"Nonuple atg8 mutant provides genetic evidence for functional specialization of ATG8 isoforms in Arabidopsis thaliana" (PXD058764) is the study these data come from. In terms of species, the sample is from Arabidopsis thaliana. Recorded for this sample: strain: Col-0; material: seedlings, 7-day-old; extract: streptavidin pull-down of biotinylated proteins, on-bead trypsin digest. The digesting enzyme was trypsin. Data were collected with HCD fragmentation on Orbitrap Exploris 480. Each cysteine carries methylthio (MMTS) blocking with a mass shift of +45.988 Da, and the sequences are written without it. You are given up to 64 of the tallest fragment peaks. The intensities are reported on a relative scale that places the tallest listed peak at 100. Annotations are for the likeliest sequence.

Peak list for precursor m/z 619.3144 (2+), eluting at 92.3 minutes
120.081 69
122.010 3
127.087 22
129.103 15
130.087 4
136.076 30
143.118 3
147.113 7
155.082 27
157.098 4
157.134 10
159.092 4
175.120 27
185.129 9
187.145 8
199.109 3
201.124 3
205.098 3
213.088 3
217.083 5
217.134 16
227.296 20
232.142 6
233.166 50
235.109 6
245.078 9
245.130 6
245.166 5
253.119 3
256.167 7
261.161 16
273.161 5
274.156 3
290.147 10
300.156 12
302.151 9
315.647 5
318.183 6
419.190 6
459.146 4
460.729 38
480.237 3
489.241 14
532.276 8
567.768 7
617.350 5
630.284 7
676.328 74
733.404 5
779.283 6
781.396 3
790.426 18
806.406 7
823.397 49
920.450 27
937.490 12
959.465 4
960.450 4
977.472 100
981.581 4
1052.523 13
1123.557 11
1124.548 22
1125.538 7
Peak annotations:
175.120	y1 +R
290.147	y2 +D
419.190	y3 +E
532.276	y4 +L
676.328	y6 +GS
823.397	y7 +F
920.450	y8 +P
460.729	y8²⁺
977.472	y9 +G
489.241	y9²⁺
1124.548	y10 +F
261.161	b2 +LF
318.183	b3 +G
959.465	y9-H2O
960.450	y9-NH3
480.237	y9-H2O²⁺
233.166	a2
127.087	internal-GP-CO
155.082	internal-GP
201.124	internal-SL
205.098	internal-FG
217.083	internal-ED-CO
217.134	internal-PF-CO
245.078	internal-ED
245.130	internal-PF
302.151	internal-FGP
120.081	immonium F
What it could be: {"LFGPFGSLEDR": 0.99}
Modifications: none | Theoretical neutral mass: 1236.6139 Da | Precursor error: +0.3 ppm | Matched intensity: 69% | Cleavages seen: 9 of 10 | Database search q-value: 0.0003 | Measured neutral mass: 1236.614 Da | Order taken from the database: G6-S7